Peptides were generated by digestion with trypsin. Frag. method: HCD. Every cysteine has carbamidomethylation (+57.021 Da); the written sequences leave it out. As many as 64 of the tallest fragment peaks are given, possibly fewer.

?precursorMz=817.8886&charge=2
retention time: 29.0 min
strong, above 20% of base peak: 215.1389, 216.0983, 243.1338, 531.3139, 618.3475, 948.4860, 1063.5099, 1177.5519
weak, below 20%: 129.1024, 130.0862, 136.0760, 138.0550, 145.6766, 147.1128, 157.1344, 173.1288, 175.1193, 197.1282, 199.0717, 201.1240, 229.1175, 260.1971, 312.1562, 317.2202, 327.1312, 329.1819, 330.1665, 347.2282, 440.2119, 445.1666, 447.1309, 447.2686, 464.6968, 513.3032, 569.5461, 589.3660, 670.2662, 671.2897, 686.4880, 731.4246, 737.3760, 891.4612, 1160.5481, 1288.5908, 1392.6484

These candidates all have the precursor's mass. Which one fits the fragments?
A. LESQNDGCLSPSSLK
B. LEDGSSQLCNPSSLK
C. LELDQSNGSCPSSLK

Choice A (LESQNDGCLSPSSLK). Series b and y, matched ions: 13 for A, 6 for B and 6 for C.

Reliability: near certain
Annotation: 129.1024 = y1-H2O | 130.0862 = y1-NH3 | 147.1128 = y1 | 173.1288 = LS-CO internal | 201.1240 = LS internal | 215.1389 = a2 | 216.0983 = SQ internal | 243.1338 = b2 | 260.1971 = y2 | 312.1562 = b3-H2O | 330.1665 = b3 | 347.2282 = y3 | 440.2119 = b4-H2O | 445.1666 = SQND internal | 447.1309 = NDGC internal | 513.3032 = y5-H2O | 531.3139 = y5 | 618.3475 = y6 | 670.2662 = b6-NH3 | 731.4246 = y7 | 891.4612 = y8 | 948.4860 = y9 | 1063.5099 = y10 | 1177.5519 = y11 | 1288.5908 = y12-NH3 | 1392.6484 = y13